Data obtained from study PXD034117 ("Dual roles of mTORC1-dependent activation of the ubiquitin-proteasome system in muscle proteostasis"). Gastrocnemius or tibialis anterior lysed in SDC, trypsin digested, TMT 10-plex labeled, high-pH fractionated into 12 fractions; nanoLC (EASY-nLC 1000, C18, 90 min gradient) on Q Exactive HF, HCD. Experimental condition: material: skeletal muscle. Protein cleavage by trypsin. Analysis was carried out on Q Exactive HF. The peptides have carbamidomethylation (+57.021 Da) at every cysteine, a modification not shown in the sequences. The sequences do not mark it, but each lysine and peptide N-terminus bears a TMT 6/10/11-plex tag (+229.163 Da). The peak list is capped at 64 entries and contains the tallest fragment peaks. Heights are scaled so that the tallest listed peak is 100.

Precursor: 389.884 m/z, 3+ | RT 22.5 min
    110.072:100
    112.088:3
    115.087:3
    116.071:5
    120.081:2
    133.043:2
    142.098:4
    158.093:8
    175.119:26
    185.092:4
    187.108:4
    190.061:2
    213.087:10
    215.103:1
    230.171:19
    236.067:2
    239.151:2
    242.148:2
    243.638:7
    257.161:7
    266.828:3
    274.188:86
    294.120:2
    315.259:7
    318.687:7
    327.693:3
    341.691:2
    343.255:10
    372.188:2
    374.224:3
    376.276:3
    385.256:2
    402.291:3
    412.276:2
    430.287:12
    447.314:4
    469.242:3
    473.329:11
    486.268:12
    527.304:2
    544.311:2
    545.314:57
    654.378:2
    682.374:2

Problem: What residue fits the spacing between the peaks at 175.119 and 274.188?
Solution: Spacing 99.069 -> valine (V), residue mass 99.068.

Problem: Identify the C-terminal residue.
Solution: That is arginine (R).

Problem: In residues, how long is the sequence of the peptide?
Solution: Residues: 8.

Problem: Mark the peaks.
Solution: y1 at 175.119, y2 at 274.188, y4 at 486.268, y4 2+ at 243.638, b1 at 343.255, b2 at 430.287, b3 at 545.314, b4 at 682.374, b4 2+ at 341.691, y1-NH3 at 158.093, y2-NH3 at 257.161, y3-NH3 at 372.188, y4-NH3 at 469.242, b2-H2O at 412.276, b3-H2O at 527.304, a1 at 315.259, a2 at 402.291, a4 at 654.378, internal PD-CO at 185.092, internal DV-CO at 187.108, internal PD at 213.087, internal DV at 215.103, imm(H) at 110.072, imm(R-NH3) at 112.088, whole tag at 230.171

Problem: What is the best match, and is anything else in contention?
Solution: LSDHPDVR, 99%

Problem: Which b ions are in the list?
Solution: b1, b2, b3 and b4.

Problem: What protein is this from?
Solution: Cytosolic 10-formyltetrahydrofolate dehydrogenase (Aldh1l1, Q8R0Y6), residues 637 to 644.

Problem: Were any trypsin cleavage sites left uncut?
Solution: No.